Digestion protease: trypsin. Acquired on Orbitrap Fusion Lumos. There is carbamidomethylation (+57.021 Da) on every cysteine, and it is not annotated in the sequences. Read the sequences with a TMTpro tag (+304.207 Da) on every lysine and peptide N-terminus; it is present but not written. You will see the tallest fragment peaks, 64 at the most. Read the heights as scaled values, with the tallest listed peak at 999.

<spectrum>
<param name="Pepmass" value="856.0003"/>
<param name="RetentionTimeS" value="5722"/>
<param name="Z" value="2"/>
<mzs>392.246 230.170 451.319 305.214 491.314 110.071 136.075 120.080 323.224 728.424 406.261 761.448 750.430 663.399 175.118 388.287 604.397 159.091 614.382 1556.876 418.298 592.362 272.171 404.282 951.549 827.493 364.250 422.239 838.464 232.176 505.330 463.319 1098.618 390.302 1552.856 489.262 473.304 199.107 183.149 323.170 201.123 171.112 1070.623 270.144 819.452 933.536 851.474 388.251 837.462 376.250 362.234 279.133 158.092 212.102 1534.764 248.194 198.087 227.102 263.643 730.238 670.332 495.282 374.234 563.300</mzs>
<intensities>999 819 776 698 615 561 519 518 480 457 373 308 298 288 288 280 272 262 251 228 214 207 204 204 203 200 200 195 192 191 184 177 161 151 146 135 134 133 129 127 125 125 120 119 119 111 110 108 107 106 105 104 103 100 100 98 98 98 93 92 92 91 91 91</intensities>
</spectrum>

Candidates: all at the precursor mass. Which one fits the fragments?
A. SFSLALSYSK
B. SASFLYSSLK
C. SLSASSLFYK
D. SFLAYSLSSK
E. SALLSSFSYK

Answer: C
Matched b and y ion counts: 2 for A, 2 for B, 9 for C, 2 for D and 3 for E.

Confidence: near certain
Fragment matches: y1 at 451.32 | y2 at 614.38 | y3 at 761.45 | b1 at 392.25 | b2 at 505.33 | b3 at 592.36 | b4 at 663.40 | b5 at 750.43 | b6 at 837.46 | b6-H2O at 819.45 | a1 at 364.25 | F immonium at 120.08 | Y immonium at 136.08 | cleaved tag at 305.21